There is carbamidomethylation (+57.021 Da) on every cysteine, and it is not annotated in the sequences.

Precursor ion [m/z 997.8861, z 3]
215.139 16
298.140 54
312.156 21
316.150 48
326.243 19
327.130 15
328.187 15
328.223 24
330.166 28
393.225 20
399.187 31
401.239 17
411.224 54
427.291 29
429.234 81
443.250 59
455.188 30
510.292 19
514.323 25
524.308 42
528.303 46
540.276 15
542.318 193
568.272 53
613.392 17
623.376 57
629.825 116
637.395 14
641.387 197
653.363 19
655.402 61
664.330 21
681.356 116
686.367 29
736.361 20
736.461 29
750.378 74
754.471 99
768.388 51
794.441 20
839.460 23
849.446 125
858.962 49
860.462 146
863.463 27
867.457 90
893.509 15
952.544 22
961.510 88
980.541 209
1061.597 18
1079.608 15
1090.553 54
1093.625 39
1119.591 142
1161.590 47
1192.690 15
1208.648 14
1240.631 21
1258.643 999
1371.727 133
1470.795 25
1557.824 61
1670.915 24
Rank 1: VDTLIVIPNNQ(+0.98)LLSVIPAETPLQEAFR - moderate or VDTLIVIPNN(+0.98)QLLSVIPAETPLQEAFR - very weak or VDTLIVIPN(+0.98)NQLLSVIPAETPLQEAFR - very weak
These differ only in where the modification sits.
Taxon: Synechocystis sp.
Observed mass: 2990.636 Da
Marked peaks (first sequence):
- 393.23: y3+ +AFR
- 860.46: y7+
- 961.51: y8+ +T
- 1090.55: y9+ +E
- 1161.59: y10+ +A
- 1258.64: y11+ +P
- 629.83: y11++
- 1371.73: y12+ +I
- 686.37: y12++
- 1470.80: y13+ +V
- 1557.82: y14+ +S
- 1670.92: y15+ +L
- 1119.59: y20++
- 316.15: b3+ +VDT
- 429.23: b4+ +L
- 542.32: b5+ +I
- 641.39: b6+ +V
- 754.47: b7+ +I
- 1079.61: b10+ +PNN
- 1208.65: b11+ +Q(+0.98)
- 1240.63: y11-H2O+
- 298.14: b3-H2O+
- 411.22: b4-H2O+
- 524.31: b5-H2O+
- 623.38: b6-H2O+
- 736.46: b7-H2O+
- 1061.60: b10-H2O+
- 401.24: a4+
- 514.32: a5+
- 613.39: a6+
- 215.14: internal-TL
- 312.16: internal-DTL-H2O
- 326.24: internal-LIV
- 328.22: internal-TLI
- 330.17: internal-DTL
- 399.19: internal-PAET
- 427.29: internal-TLIV
- 443.25: internal-DTLI
- 455.19: internal-PNNQ(+0.98)
- 568.27: internal-PNNQ(+0.98)L
- 681.36: internal-PNNQ(+0.98)LL

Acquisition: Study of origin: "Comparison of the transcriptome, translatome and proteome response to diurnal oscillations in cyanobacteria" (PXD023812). The origin of the sample is Synechocystis sp. PCC 6803 substr. GT-I. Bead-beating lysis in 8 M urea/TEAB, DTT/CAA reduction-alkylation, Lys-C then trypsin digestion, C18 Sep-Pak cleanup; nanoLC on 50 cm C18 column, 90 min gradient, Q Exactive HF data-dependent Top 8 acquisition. Conditions of this sample: strain: PCC 6803 substrain GT-I; material: cells; medium: BG-11; setting: turbidostat photobioreactor, artificial day-night light regime, 7% CO2. Digestion: trypsin. For these measurements the instrument was Q Exactive HF and fragmentation was done by HCD.